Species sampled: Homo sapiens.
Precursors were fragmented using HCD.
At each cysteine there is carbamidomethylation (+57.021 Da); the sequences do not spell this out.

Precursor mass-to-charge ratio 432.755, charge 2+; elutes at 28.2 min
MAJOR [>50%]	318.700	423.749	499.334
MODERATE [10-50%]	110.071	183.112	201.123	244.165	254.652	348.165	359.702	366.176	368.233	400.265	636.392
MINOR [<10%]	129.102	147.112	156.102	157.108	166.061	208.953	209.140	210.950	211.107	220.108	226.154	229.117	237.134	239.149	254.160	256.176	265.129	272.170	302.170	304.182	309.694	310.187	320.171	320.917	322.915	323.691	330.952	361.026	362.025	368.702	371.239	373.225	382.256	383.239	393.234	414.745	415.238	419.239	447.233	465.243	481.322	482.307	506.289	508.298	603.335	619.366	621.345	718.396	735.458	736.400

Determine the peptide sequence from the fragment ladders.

A neutral mass of 863.495 Da follows from the precursor at m/z 432.755 with charge 2+.

y-ion series, C-terminus onward, starting at 19.018 (water plus a proton):
y1 147.112: +128.094 = K
y2 244.165: +97.053 = P
y3 400.265: +156.100 = R
y4 499.334: +99.069 = V
y5 636.392: +137.058 = H
y6 735.458: +99.066 = V
From the last y ion to the intact peptide (MH+): 129.04 = E

b ladder, starting at 1.007 for a proton, read from the N-terminus:
b2 229.117: +228.110 = a gap that fits D + L/I, or E + V, or M + P (order open)
b3 366.176: +137.059 = H
b4 465.243: +99.067 = V
b5 621.345: +156.102 = R
b6 718.396: +97.051 = P
From the final b ion to the full peptide (MH+, water subtracted): 128.10 = K

With a calculated mass of 863.498 Da, EVHVRPK is the matched peptide.

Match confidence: 99%
Annotation:
318.700  y5++
423.749  p-H2O++
499.334  y4+
636.392  y5+
400.265  y3+
348.165  b3-H2O+
201.123  a2+
110.071  immonium H
359.702  b6++
366.176  b3+
368.233  y6++
244.165  y2+
129.102  y1-H2O+
603.335  b5-H2O+
237.134  int. VH
310.187  y5-NH3++
482.307  y4-NH3+
718.396  b6+
447.233  b4-H2O+
393.234  int. HVR
209.140  int. VH-CO
256.176  int. VR
621.345  b5+
302.170  b5-H2O++
383.239  y3-NH3+
226.154  y2-H2O+
619.366  y5-NH3+
211.107  b2-H2O+
481.322  y4-H2O+
229.117  b2+
382.256  y3-H2O+
254.160  int. RP
147.112  y1+
735.458  y6+
465.243  b4+